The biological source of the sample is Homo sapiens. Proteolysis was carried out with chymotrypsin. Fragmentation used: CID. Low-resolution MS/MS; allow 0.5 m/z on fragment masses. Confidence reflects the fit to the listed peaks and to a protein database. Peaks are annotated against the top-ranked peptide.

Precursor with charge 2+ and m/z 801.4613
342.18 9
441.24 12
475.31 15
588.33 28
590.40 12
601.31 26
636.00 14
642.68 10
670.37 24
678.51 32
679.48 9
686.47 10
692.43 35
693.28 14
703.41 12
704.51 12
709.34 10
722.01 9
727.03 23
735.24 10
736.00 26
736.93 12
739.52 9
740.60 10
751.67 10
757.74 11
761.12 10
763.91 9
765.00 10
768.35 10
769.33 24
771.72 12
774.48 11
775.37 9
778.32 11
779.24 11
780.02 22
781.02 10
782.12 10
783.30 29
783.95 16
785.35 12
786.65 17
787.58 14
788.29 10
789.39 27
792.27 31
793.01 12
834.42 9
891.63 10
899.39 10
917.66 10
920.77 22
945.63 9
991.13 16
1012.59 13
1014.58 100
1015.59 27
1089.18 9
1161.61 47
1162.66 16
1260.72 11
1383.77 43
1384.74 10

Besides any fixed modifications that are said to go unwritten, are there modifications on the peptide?
None to report.

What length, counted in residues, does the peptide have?
15 residues long.

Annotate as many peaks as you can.
- y6, 590.40
- y7, 703.41
- y9, 917.66
- y10, 1014.58
- y11, 1161.61
- y12, 1260.72
- b3, 342.18
- b4, 441.24
- b5, 588.33
- b8, 899.39
- b9, 1012.59
- b13, 1383.77
- b13++, 692.43
- y13-H2O++, 678.51
- precursor-H2O++, 792.27
- y10 isotope, 1015.59
- y11 isotope, 1162.66
- b13 isotope, 1384.74

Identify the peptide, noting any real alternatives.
{"IDIVFPDVISKGVSL": "firm, 99%"}